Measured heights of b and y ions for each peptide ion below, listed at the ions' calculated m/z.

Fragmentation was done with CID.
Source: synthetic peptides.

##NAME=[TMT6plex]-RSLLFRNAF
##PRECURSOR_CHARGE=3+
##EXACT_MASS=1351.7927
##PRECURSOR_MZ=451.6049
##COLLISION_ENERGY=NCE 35
166.086, 40 y1 | 193.639, 30 b1^2 | 237.123, 40 y2 | 293.697, 10 b3^2 | 350.239, 30 b4^2 | 423.774, 40 b5^2 | 501.824, 20 b6^2 | 507.267, 30 y4 | 586.387, 100 b3 | 594.364, 10 b8^2 |
654.336, 90 y5 | 767.420, 30 y6 | 880.504, 20 y7

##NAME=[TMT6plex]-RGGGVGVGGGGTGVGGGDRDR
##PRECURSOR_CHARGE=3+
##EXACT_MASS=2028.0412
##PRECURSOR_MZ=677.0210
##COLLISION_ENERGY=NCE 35
223.627, 7 y3^2 | 290.146, 1 y2 | 357.216, 1 b6^2 | 366.673, 2 y7^2 | 386.271, 3 b1 | 416.207, 2 y8^2 | 444.718, 2 y9^2 | 446.247, 2 y3 | 463.772, 3 b9^2 | 492.283, 2 b10^2 |
520.794, 1 b11^2 | 552.263, 1 y12^2 | 557.336, 5 b4 | 571.317, 2 b12^2 | 580.774, 5 y13^2 | 599.828, 11 b13^2 | 609.284, 2 y14^2 | 618.295, 4 y5 | 649.362, 11 b14^2 | 656.404, 35 b5 |
658.819, 17 y15^2 | 713.426, 1 b6 | 734.895, 1 b17^2 | 792.408, 17 b18^2 | 793.885, 5 y19^2 | 812.494, 1 b7 | 822.396, 13 y20^2 | 888.428, 1 y9 | 926.537, 2 b9 | 927.972, 100 b20^2 |
1583.809, 6 b18

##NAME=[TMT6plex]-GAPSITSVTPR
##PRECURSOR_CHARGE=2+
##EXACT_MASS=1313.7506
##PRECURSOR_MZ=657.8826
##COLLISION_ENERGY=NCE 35
272.172, 10 y2 | 287.192, 30 b1 | 330.687, 38 y6^2 | 358.229, 49 b2 | 373.219, 5 y3 | 455.282, 2 b3 | 472.288, 4 y4 | 514.790, 2 y10^2 | 542.314, 20 b4 | 559.320, 7 y5 |
660.367, 2 y6 | 756.445, 15 b6 | 773.452, 5 y7 | 843.477, 16 b7 | 860.484, 5 y8 | 942.546, 19 b8 | 957.536, 100 y9 | 1028.573, 12 y10 | 1043.593, 33 b9 | 1140.646, 6 b10

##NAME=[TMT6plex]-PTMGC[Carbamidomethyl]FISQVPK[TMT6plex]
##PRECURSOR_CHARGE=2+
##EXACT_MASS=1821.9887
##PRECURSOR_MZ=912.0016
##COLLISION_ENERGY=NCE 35
376.276, 11 y1 | 428.271, 6 b2 | 473.328, 100 y2 | 559.311, 7 b3 | 572.397, 11 y3 | 616.333, 5 b4 | 632.850, 5 y9^2 | 700.456, 3 y4 | 748.894, 1 y11^2 | 776.363, 10 b5 |
787.488, 20 y5 | 900.572, 3 y6 | 923.432, 12 b6 | 1036.516, 19 b7 | 1047.640, 5 y7 | 1123.548, 9 b8 | 1207.671, 4 y8 | 1251.606, 29 b9 | 1264.692, 11 y9 | 1350.675, 70 b10 |
1395.733, 2 y10

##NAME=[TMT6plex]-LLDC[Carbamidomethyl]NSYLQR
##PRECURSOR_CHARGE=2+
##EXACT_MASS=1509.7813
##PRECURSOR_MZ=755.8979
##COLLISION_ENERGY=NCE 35
303.178, 1 y2 | 343.254, 20 b1 | 416.262, 2 y3 | 456.338, 13 b2 | 571.365, 91 b3 | 579.325, 4 y4 | 666.357, 5 y5 | 731.396, 5 b4 | 780.400, 4 y6 | 845.439, 7 b5 |
932.471, 12 b6 | 940.431, 100 y7 | 1055.458, 23 y8 | 1095.534, 15 b7 | 1168.542, 30 y9 | 1208.618, 13 b8 | 1336.677, 13 b9

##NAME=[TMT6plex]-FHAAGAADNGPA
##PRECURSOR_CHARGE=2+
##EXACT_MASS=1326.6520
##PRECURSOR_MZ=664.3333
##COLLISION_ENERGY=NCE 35
187.108, 2 y2 | 244.129, 3 y3 | 358.172, 6 y4 | 392.719, 9 b6^2 | 428.237, 9 b7^2 | 473.199, 3 y5 | 476.218, 3 y11^2 | 485.751, 20 b8^2 | 514.298, 9 b2 | 542.772, 62 b9^2 |
544.236, 9 y6 | 571.283, 100 b10^2 | 585.335, 30 b3 | 615.273, 7 y7 | 619.809, 50 b11^2 | 672.295, 2 y8 | 713.393, 6 b5 | 743.332, 6 y9 | 784.430, 19 b6 | 814.369, 2 y10 |
855.467, 17 b7 | 970.494, 23 b8 | 1084.537, 6 b9 | 1141.559, 15 b10

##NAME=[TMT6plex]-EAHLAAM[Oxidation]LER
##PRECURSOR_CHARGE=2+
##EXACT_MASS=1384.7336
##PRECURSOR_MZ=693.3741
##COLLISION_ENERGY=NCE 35
304.162, 6 y2 | 359.213, 100 b1 | 376.219, 29 b5^2 | 410.223, 2 y7^2 | 411.737, 1 b6^2 | 417.246, 13 y3 | 430.250, 79 b2 | 478.753, 2 y8^2 | 485.255, 37 b7^2 | 514.271, 5 y9^2 |
541.797, 15 b8^2 | 564.281, 2 y4 | 567.309, 97 b3 | 606.318, 41 b9^2 | 635.318, 32 y5 | 680.393, 78 b4 | 706.355, 42 y6 | 751.430, 56 b5 | 819.439, 54 y7 | 822.467, 44 b6 |
956.498, 64 y8 | 969.503, 14 b7 | 1027.535, 74 y9 | 1082.587, 9 b8 | 1211.629, 80 b9

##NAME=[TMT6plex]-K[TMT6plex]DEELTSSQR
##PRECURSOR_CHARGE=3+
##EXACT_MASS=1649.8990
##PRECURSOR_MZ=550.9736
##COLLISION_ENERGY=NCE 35
175.119, 9 y1 | 294.218, 3 b1^2 | 303.178, 12 y2 | 351.731, 100 b2^2 | 390.210, 4 y3 | 416.252, 22 b3^2 | 475.233, 1 y8^2 | 477.242, 6 y4 | 480.774, 35 b4^2 | 532.746, 30 y9^2 |
537.316, 26 b5^2 | 578.289, 18 y5 | 587.840, 17 b6^2 | 631.356, 15 b7^2 | 674.872, 14 b8^2 | 691.373, 17 y6 | 702.455, 7 b2 | 738.901, 38 b9^2 | 820.416, 11 y7 | 949.458, 32 y8 |
1064.485, 3 y9 | 1073.624, 1 b5 | 1174.672, 1 b6

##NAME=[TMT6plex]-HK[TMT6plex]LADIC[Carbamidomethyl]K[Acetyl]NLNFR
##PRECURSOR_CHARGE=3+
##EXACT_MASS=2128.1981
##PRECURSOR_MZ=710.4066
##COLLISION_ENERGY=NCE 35
322.187, 2 y2 | 362.747, 9 b2^2 | 367.229, 3 b1 | 419.289, 13 b3^2 | 436.230, 2 y3 | 454.808, 8 b4^2 | 497.250, 1 y7^2 | 512.321, 100 b5^2 | 549.314, 3 y4 | 568.863, 10 b6^2 |
611.306, 1 y9^2 | 646.824, 4 y10^2 | 648.879, 6 b7^2 | 663.357, 6 y5 | 724.487, 1 b2 | 733.931, 4 b8^2 | 790.953, 16 b9^2 | 833.463, 7 y6 | 837.571, 1 b3 | 847.495, 7 b10^2 |
881.995, 14 y12^2 | 904.516, 10 b11^2 | 908.608, 2 b4 | 978.050, 9 b12^2 | 993.493, 9 y7 | 1023.635, 3 b5 | 1106.578, 25 y8 | 1136.719, 1 b6 | 1221.604, 5 y9 | 1292.642, 3 y10 |
1405.726, 2 y11

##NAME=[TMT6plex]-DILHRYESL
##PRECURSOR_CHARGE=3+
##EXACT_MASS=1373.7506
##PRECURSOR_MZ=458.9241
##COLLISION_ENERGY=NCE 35
132.102, 2 y1 | 219.134, 9 y2 | 334.174, 3 y5^2 | 345.197, 35 b1 | 354.716, 9 b4^2 | 402.704, 37 y6^2 | 432.766, 23 b5^2 | 511.240, 2 y4 | 514.298, 10 b6^2 | 515.788, 23 y8^2 |
571.365, 27 b3 | 578.819, 82 b7^2 | 622.335, 100 b8^2 | 667.341, 14 y5 | 804.400, 11 y6